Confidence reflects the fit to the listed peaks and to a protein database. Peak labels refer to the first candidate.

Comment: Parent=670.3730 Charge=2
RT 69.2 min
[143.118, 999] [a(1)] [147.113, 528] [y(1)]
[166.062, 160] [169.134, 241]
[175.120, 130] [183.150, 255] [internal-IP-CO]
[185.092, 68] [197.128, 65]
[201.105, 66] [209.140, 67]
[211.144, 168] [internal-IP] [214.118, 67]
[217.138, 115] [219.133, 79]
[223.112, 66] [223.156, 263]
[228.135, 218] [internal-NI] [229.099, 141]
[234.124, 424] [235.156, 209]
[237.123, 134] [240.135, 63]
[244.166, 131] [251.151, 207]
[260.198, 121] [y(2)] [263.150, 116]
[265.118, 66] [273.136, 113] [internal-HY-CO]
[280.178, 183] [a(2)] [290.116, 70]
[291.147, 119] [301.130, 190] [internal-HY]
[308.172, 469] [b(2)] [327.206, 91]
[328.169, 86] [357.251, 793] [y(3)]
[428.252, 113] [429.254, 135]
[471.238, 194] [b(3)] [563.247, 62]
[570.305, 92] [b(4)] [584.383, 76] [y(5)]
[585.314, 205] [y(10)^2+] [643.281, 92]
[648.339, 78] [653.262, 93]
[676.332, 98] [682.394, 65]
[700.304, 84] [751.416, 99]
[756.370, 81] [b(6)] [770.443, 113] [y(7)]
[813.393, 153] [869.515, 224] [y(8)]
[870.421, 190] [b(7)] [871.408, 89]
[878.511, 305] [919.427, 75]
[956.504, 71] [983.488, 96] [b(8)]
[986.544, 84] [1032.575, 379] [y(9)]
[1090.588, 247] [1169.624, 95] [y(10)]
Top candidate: (cam)-IHYVADNIPIK, probability 75%; IH(cam)YVADNIPIK, probability 10%; none of these, probability 15%
Too few site-determining ions to place the modification firmly.
Protein: Transferrin (692564, O97158); Neutral mass: 1338.731 Da

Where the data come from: The sample is from Bombyx mori. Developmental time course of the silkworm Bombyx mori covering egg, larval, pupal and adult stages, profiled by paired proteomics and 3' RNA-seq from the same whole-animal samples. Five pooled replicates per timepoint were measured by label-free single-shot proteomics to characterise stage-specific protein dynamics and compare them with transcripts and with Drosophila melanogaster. Sample conditions: material: whole animal; time: pupa, day 3 post-pupation; stage: pupa. Peptides were produced with trypsin as the protease. Which instrument and fragmentation? Orbitrap Exploris 480 and HCD.